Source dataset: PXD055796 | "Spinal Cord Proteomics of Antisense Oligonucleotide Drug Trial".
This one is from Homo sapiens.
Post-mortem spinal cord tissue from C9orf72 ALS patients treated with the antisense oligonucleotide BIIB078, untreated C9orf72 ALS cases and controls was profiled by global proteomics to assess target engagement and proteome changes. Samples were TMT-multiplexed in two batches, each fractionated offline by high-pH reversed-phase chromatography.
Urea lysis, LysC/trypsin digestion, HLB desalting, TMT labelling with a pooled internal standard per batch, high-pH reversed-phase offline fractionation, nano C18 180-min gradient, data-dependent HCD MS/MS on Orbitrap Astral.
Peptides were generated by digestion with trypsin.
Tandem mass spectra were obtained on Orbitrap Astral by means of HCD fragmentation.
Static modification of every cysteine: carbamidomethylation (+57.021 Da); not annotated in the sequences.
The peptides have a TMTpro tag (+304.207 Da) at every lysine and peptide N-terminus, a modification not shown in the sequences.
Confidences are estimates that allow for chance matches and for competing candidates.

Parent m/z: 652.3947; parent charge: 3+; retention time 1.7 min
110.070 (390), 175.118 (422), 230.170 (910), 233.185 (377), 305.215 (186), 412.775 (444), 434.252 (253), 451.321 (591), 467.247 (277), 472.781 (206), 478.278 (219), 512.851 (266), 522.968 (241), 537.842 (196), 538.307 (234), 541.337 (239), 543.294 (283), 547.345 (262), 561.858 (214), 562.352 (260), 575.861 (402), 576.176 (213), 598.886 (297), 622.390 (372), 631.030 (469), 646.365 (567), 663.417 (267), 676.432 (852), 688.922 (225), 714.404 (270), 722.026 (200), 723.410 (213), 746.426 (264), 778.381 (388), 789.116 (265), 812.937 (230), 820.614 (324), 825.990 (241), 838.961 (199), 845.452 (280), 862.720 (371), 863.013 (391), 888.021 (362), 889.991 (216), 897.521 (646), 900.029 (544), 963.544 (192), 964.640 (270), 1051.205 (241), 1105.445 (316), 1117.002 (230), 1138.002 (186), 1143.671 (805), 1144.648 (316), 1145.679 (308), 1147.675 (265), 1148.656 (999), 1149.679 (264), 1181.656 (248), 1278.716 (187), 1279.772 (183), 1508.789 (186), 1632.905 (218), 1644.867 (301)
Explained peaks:
y1: 451.321
y3: 676.432
y6: 963.544
b2(2+): 412.775
b5(2+): 547.345
b6(2+): 575.861
b7: 1279.772
y2-NH3: 562.352
y5-NH3: 845.452
tag ion: 305.215
Candidate sequences:
#1 SKPATGEPQK (very high)
Elemental formula: C68[13C]21H150N16[15N]6O25
Error: -2.4 ppm
Explained intensity: 17%
Backbone bonds with an ion: 6 of 9
Protein's organism: Homo sapiens